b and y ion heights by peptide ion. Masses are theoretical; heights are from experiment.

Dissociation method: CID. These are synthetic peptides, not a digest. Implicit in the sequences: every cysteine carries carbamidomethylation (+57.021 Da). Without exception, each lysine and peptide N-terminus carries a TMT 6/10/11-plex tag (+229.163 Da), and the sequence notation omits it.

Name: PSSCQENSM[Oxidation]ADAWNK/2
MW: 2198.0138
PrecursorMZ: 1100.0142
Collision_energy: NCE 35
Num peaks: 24
376.2757 11 y1
414.2550 3 b2
490.3187 10 y2
501.2870 7 b3
661.3177 4 b4
676.3979 8 y3
747.4351 100 y4
789.3763 2 b5
862.4620 13 y5
918.4188 21 b6
933.4991 6 y6
1032.4618 19 b7
1080.5345 3 y7
1119.4938 7 b8
1167.5665 4 y8
1266.5292 2 b9
1281.6095 5 y9
1337.5663 5 b10
1410.6521 3 y10
1452.5933 44 b11
1523.6304 7 b12
1709.7097 3 b13
1785.7733 1 y13
1823.7526 2 b14

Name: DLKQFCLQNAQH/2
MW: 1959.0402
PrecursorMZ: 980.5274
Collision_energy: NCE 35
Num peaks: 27
345.1971 14 b1
458.2812 2 b2
469.2154 5 y4
573.2615 5 y9²⁺
597.2739 2 y5
625.8520 12 b6²⁺
682.3940 5 b7²⁺
710.3580 5 y6
746.4233 21 b8²⁺
751.8904 5 y10²⁺
803.4448 37 b9²⁺
808.4324 21 y11²⁺
815.5391 44 b3
838.9634 56 b10²⁺
870.3887 14 y7
902.9926 100 b11²⁺
943.5977 21 b4
1017.4571 5 y8
1090.6661 7 b5
1145.5156 2 y9
1250.6968 5 b6
1363.7808 7 b7
1491.8394 9 b8
1605.8823 5 b9
1615.8577 7 y11
1676.9194 9 b10
1804.9780 12 b11

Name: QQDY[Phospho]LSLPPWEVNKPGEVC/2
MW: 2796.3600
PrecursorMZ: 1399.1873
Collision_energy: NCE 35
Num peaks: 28
486.2874 2 b2
561.2337 4 y5
601.3143 11 b3
844.3440 5 b4
877.4609 2 y13²⁺
918.4916 4 y6
957.4280 9 b5
1032.5345 9 y7
1044.4601 8 b6
1119.0740 21 b14²⁺
1131.6029 8 y8
1156.5472 3 y17²⁺
1157.5441 35 b7
1196.1112 1 b16²⁺
1220.5765 1 y18²⁺
1254.5969 3 b8
1260.6455 16 y9
1310.1666 16 b18²⁺
1351.6497 6 b9
1446.7249 3 y10
1537.7290 1 b10
1543.7776 5 y11
1640.8304 100 y12
1666.7716 3 b11
1753.9144 3 y13
1765.8400 2 b12
1840.9465 4 y14
1879.8829 2 b13

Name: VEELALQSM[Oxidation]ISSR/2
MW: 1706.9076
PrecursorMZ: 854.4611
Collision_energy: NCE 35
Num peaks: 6
587.3238 33 b3
700.4079 67 b4
771.4450 67 b5
824.3931 100 y7
884.5291 33 b6
1012.5876 33 b7

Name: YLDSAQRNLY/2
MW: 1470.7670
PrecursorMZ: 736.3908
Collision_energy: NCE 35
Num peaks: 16
393.2336 14 b1
506.3176 9 b2
532.2903 10 b7²⁺
540.2776 3 y9²⁺
565.3093 3 y4
589.3118 25 b8²⁺
621.3445 100 b3
645.8538 34 b9²⁺
693.3679 2 y5
708.3766 7 b4
764.4050 3 y6
779.4137 9 b5
851.4370 90 y7
907.4723 10 b6
966.4639 10 y8
1079.5480 13 y9